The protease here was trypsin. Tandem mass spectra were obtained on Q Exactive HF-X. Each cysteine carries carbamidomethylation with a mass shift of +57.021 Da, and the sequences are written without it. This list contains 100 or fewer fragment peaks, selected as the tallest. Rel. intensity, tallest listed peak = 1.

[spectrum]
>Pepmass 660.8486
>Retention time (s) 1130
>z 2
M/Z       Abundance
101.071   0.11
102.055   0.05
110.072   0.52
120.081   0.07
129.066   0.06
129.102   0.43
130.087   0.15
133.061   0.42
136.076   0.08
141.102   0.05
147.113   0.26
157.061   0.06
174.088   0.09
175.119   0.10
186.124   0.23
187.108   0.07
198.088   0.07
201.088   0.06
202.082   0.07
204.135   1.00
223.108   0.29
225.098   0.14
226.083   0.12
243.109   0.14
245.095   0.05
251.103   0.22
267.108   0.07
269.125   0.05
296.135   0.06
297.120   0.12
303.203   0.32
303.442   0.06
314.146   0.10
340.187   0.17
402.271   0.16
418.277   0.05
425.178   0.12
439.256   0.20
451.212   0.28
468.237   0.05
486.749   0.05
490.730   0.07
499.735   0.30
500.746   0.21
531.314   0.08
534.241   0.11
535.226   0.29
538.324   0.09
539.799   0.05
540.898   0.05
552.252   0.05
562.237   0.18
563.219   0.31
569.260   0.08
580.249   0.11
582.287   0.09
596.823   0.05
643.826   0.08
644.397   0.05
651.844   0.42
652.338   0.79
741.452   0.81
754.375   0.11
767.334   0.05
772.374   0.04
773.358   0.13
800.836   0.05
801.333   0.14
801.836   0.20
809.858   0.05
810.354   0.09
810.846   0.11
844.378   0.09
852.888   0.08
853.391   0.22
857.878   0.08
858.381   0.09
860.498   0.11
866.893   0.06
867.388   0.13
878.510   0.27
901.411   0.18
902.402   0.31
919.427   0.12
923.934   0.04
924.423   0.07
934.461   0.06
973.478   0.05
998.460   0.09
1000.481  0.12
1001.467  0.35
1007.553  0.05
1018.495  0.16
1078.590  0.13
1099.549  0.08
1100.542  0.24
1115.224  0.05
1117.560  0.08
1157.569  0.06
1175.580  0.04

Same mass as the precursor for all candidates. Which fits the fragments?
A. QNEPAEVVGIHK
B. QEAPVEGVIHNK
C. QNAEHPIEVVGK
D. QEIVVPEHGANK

It's C: QNAEHPIEVVGK. Ion matches (b and y): 5 for A, 2 for B, 18 for C and 2 for D.

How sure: 0.99
Fragment matches: [(101.071, "a1"), (102.055, "Imm-E"), (110.072, "Imm-H"), (129.102, "y1-18"), (130.087, "y1-17"), (147.113, "y1"), (186.124, "y2-18"), (187.108, "y2-17"), (201.088, "internal AE"), (204.135, "y2"), (225.098, "b2-18"), (226.083, "b2-17"), (243.109, "b2"), (267.108, "internal EH"), (296.135, "b3-18"), (297.120, "b3-17"), (303.203, "y3"), (314.146, "b3"), (340.187, "internal PIE"), (402.271, "y4"), (425.178, "b4-18"), (439.256, "internal PIEV"), (451.212, "b8-18^2+"), (500.746, "b9-18^2+"), (531.314, "y5"), (538.324, "internal PIEVV"), (539.799, "y10^2+"), (552.252, "a5"), (562.237, "b5-18"), (563.219, "b5-17"), (580.249, "b5"), (596.823, "y11^2+"), (644.397, "y6"), (651.844, "parent-18^2+"), (652.338, "parent-17^2+"), (741.452, "y7"), (772.374, "b7-18"), (773.358, "b7-17"), (860.498, "y8-18"), (878.510, "y8"), (901.411, "b8-18"), (902.402, "b8-17"), (919.427, "b8"), (1000.481, "b9-18"), (1001.467, "b9-17"), (1007.553, "y9"), (1018.495, "b9"), (1078.590, "y10"), (1099.549, "b10-18"), (1100.542, "b10-17"), (1117.560, "b10"), (1157.569, "b11-17")]